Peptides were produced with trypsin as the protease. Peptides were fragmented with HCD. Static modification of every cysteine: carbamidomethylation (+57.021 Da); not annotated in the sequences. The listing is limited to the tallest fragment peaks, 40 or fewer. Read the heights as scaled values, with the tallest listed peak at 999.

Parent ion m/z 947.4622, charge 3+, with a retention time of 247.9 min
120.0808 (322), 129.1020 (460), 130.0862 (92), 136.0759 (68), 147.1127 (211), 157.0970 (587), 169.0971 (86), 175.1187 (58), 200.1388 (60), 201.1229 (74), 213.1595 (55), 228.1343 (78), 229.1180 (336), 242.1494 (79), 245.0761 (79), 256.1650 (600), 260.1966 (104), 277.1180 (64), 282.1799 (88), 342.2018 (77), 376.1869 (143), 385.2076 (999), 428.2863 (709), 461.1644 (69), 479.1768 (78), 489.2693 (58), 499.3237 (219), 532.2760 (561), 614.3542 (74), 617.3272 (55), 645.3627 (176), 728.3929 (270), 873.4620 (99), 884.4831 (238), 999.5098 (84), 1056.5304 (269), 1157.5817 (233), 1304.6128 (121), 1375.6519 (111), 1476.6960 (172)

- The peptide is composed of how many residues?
  Residue count: 26.

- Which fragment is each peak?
  y1 +K 147.1127; y2 +L 260.1966; y4 +PA 428.2863; y5 +A 499.3237; y6 +D 614.3542; y7 +N 728.3929; y9 +GV 884.4831; y10 +D 999.5098; y11 +G 1056.5304; y12 +T 1157.5817; y13 +M(+15.99) 1304.6128; y14 +A 1375.6519; y15 +T 1476.6960; b1 +(+43.01)-I 157.0970; b2 +V 256.1650; b3 +E 385.2076; b4 +F 532.2760; b5 +L 645.3627; y1-NH3 130.0862; a1 129.1020; internal AP 169.0971; internal VE-CO 201.1229; internal VE 229.1180; internal LQ 242.1494; internal DE 245.0761; internal EF 277.1180; internal PAL 282.1799; internal VEF 376.1869; internal SFDE 479.1768; internal VEFL 489.2693; imm(F) 120.0808

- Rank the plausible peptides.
  (+43.01)-IVEFLQSFDEITAM(+15.99)TGDGVNDAPALK
Reliability: fairly confident, 90%